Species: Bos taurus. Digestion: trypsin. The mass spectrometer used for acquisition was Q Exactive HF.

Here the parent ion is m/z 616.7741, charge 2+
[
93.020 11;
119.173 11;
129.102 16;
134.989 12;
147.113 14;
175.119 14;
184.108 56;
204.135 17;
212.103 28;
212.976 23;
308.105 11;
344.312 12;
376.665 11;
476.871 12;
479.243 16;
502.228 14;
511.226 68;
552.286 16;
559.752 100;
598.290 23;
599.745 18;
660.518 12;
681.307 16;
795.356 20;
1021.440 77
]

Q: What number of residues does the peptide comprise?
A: The peptide is 12 residues long.

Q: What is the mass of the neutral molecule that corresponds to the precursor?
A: Subtract 1.00728 from the m/z and multiply the result by 2: 1231.534 Da.

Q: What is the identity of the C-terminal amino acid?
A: Lysine (K).

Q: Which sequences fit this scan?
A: NPPENSDSSTGK
Match confidence: 99%

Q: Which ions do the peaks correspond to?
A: y1-H2O = 129.102, y1 = 147.113, a2 = 184.108, y2 = 204.135, b2 = 212.103, y5 = 479.243, y10-H2O(2+) = 502.228, y10(2+) = 511.226, y11(2+) = 559.752, y7 = 681.307, y8 = 795.356, y10 = 1021.440

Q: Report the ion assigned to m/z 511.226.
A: m/z: 511.226 | Ion: y10(2+) | Description: the last 10 residues (PENSDSSTGK), charge 2+